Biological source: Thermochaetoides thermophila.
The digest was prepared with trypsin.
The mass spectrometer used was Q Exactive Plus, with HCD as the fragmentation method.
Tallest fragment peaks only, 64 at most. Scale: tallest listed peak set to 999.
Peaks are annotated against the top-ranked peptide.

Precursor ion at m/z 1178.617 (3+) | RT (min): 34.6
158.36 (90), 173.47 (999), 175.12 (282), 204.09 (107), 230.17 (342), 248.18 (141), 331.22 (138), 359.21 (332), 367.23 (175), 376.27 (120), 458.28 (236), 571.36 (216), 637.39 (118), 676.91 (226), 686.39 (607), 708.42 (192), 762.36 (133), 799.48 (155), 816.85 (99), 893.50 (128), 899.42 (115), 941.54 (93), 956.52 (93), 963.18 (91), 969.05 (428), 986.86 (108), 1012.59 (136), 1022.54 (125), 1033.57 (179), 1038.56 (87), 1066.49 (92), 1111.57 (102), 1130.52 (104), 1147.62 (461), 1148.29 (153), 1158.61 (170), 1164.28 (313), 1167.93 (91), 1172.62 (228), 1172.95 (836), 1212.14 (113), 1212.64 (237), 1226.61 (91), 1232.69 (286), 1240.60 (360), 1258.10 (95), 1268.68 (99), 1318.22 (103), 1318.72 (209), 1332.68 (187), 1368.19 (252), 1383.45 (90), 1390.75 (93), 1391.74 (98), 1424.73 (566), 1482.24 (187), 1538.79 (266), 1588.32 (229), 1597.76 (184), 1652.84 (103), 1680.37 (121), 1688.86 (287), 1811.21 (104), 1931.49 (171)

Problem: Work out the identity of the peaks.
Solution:
* 175.12 = y1 +R
* 762.36 = y6
* 899.42 = y7 +H
* 1111.57 = y9 +IV
* 1240.60 = y10 +E
* 1597.76 = y13 +EID
* 1332.68 = y24^2+
* 1368.19 = y25^2+ +A
* 1424.73 = y26^2+ +I
* 1482.24 = y27^2+ +D
* 1538.79 = y28^2+ +L
* 1588.32 = y29^2+ +V
* 359.21 = b1 +(tmt)-E
* 458.28 = b2 +V
* 571.36 = b3 +L
* 686.39 = b4 +D
* 799.48 = b5 +I
* 941.54 = b7 +AA
* 1012.59 = b8 +A
* 676.91 = b11^2+ +ALR
* 969.05 = b17^2+
* 1033.57 = b18^2+ +E
* 1147.62 = b20^2+ +ID
* 1212.14 = b21^2+ +E
* 1268.68 = b22^2+ +I
* 1318.22 = b23^2+ +V
* 1680.37 = b29^2+
* 331.22 = a1
* 1172.62 = parent-H2O^3+
* 1172.95 = parent-NH3^3+
* 230.17 = tag ion
* 1212.64 = b21^2+ iso1
* 1318.72 = b23^2+ iso1

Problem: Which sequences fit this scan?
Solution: (tmt)-EVLDIAAAALRPGITTDEIDEIVHNAC(cam)IER
Reliability: near certain

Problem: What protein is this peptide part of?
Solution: Methionine aminopeptidase (CTHT_0017810, G0S2M9, Chaetomium thermophilum), residues 99 to 128.

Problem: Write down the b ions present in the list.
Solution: b1, b2, b3, b4, b5, b7, b8, b11, b17, b18, b20, b21, b22, b23 and b29.

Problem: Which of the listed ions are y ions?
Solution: y1, y6, y7, y9, y10, y13, y24, y25, y26, y27, y28 and y29.